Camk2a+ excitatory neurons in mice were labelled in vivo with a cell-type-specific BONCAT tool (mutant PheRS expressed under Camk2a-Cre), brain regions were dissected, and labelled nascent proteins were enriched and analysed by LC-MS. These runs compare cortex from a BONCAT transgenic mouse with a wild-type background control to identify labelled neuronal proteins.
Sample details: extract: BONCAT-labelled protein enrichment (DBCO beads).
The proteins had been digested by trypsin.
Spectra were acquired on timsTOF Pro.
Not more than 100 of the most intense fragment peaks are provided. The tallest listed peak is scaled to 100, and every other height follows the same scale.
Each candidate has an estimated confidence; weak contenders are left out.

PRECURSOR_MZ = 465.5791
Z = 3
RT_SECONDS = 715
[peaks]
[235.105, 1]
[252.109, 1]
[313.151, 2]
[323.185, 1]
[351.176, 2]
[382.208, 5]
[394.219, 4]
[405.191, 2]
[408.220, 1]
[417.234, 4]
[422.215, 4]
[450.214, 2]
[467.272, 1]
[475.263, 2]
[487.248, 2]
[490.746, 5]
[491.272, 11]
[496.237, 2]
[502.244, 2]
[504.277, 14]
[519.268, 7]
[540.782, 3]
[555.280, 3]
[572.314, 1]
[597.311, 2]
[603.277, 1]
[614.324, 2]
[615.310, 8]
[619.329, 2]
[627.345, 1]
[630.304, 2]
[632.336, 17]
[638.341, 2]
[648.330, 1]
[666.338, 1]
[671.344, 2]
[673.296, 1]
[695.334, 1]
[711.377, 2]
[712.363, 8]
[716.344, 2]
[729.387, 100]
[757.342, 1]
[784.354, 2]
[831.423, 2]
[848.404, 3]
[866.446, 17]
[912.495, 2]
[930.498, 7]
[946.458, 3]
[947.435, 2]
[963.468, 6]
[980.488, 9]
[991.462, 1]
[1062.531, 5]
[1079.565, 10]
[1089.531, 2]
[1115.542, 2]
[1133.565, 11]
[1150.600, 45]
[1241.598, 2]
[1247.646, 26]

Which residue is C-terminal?
Arginine [R].

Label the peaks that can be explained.
- y6, 729.387
- y10, 1150.600
- y11, 1247.646
- y7, 866.446
- y5, 632.336
- y4, 504.277
- y10-NH3, 1133.565
- y9, 1079.565
- y8, 980.488
- y6-NH3, 712.363
- y5-NH3, 615.310
- internal-PAVNH, 519.268
- y8-NH3, 963.468
- internal-PAVN, 382.208
- y9-NH3, 1062.531
- y8 2+, 490.746
- internal-AVNH, 422.215
- internal-PQSLE, 555.280
- y6-H2O, 711.377
- internal-VNH, 351.176
- y5-H2O, 614.324
- a6, 638.341
- internal-PQS, 313.151
- y4-NH3, 487.248
- b6, 666.338
- internal-NH, 252.109
- b6-H2O, 648.330

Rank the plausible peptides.
  FPAVNHPQSLER, probability 0.99

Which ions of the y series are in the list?
y4, y5, y6, y7, y8, y9, y10 and y11.

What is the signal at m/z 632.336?
m/z 632.336 = y5; the last 5 residues (QSLER), charge 1+.

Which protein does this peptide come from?
Cyclin-dependent kinase-like 5 (Cdkl5, Q3UTQ8), residues 249 to 260.

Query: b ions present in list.
b6.